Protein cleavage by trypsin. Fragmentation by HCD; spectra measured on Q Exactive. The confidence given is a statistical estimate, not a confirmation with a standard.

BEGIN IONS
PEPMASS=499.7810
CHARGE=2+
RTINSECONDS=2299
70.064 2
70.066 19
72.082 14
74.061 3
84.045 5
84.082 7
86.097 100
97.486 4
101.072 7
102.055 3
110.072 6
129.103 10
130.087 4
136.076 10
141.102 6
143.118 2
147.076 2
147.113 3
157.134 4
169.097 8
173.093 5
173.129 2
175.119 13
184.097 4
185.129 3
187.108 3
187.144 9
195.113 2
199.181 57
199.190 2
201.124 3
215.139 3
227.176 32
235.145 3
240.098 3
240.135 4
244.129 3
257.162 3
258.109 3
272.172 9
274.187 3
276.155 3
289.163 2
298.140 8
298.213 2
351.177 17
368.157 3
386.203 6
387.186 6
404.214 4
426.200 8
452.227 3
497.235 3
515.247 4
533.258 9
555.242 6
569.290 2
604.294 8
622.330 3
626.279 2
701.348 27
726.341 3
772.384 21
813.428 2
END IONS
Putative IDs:
1. IIAPAEQEK | almost certain, 99%
Mass error: +3.0 ppm
Intensity explained: 75%
Bond coverage: 7 of 8
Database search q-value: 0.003
Residues whose order the peaks leave open: none
Identified fragments: 147.11 is y1 +K, 276.16 is y2 +E, 404.21 is y3 +Q, 533.26 is y4 +E, 604.29 is y5 +A, 701.35 is y6 +P, 351.18 is y6++, 772.38 is y7 +A, 227.18 is b2 +II, 298.21 is b3 +A, 129.10 is y1-H2O, 130.09 is y1-NH3, 386.20 is y3-H2O, 387.19 is y3-NH3, 515.25 is y4-H2O, 199.18 is a2, 141.10 is int AP-CO, 157.13 is int IA-CO, 169.10 is int AP, 185.13 is int IA, 240.10 is int EQ-H2O, 240.14 is int APA, 258.11 is int EQ, 298.14 is int PAE, 426.20 is int PAEQ, 555.24 is int PAEQE, 70.07 is imm P, 84.05 is imm E-H2O, 84.08 is imm K-NH3, 86.10 is imm L/I, 101.07 is imm Q, 102.06 is imm E